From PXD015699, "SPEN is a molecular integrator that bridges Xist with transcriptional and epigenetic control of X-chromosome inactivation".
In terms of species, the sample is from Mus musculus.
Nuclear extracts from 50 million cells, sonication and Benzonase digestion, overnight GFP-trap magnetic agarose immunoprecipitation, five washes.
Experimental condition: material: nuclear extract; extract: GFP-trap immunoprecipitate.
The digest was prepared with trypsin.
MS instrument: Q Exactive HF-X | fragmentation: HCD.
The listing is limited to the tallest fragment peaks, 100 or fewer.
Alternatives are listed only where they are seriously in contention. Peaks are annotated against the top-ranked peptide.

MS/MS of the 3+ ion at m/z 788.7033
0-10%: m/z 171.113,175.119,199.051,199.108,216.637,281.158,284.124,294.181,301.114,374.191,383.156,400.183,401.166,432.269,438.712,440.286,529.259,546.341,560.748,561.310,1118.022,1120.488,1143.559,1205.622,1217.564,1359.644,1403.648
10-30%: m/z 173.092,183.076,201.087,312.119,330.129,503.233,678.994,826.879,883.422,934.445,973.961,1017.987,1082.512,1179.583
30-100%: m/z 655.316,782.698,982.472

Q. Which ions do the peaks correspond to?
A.
171.113 → int. PT-CO
173.092 → a2
175.119 → y1
183.076 → b2-H2O
199.108 → int. PT
201.087 → b2
216.637 → y3++
281.158 → y4++
312.119 → b3-H2O
330.129 → b3
374.191 → y6++
383.156 → b4-H2O
401.166 → b4
432.269 → y3
438.712 → y7++
440.286 → int. PTLK
503.233 → y8++
560.748 → y9++
561.310 → y4
678.994 → y17+++
782.698 → precursor-H2O+++
826.879 → y13++
883.422 → y14++
973.961 → y16-NH3++
982.472 → y16++
1017.987 → y17++
1082.512 → y18++
1118.022 → y19++
1120.488 → y9
1359.644 → b12

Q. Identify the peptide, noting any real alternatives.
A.
1) EAEAPTLKQFEDEEGEERTR, probability 99%